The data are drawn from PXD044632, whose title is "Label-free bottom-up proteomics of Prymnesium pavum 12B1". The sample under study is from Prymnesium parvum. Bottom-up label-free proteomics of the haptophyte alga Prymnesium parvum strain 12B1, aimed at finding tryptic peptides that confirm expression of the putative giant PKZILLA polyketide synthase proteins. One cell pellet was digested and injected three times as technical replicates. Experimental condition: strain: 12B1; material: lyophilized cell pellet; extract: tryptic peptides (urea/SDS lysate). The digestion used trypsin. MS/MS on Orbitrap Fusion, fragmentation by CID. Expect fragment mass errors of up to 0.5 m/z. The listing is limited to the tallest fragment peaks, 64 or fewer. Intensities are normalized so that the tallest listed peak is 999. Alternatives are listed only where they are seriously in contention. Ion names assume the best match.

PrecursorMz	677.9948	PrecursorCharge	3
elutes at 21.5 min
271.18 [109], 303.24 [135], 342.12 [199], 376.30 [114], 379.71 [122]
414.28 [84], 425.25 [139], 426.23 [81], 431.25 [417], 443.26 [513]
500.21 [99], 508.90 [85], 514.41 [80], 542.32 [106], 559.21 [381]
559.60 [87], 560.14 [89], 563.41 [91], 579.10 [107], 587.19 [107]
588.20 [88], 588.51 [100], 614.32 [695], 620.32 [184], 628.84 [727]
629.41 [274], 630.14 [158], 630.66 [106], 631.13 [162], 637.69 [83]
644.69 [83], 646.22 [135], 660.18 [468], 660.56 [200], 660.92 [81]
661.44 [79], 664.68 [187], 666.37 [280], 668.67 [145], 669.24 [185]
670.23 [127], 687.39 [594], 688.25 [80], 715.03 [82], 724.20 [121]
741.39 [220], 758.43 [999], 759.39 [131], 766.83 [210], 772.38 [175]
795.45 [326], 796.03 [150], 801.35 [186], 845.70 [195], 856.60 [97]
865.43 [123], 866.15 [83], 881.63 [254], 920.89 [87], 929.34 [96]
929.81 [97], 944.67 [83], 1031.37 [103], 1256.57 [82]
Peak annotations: 758.43 = y6, 628.84 = b14-H2O(2+), 687.39 = y5, 443.26 = b5, 431.25 = y3, 559.21 = y4, 795.45 = y15(2+), 881.63 = y17(2+), 741.39 = y6-NH3, 766.83 = y14(2+), 342.12 = b4, 801.35 = b17(2+), 772.38 = b9, 631.13 = y11(2+), 425.25 = b5-H2O, 303.24 = y2, 759.39 = y6 isotope, 865.43 = b18(2+), 379.71 = y6(2+), 271.18 = b3, 542.32 = y4-NH3, 588.51 = b13(2+), 500.21 = b6, 856.60 = b18-H2O(2+), 1256.57 = b14-H2O, 688.25 = y5 isotope
Peptide call: AAQATGSGQTSQSVAQQQQR (confidence 99%)
Modified residues: none; Elemental formula: C79H134N30O33; Monoisotopic mass: 2030.9730 Da; Matched intensity: 55%; Protein: Formin-like protein (AB1Y20_001360, A0AB34KBH9); Protein positions: 1256-1275; Organism: Prymnesium parvum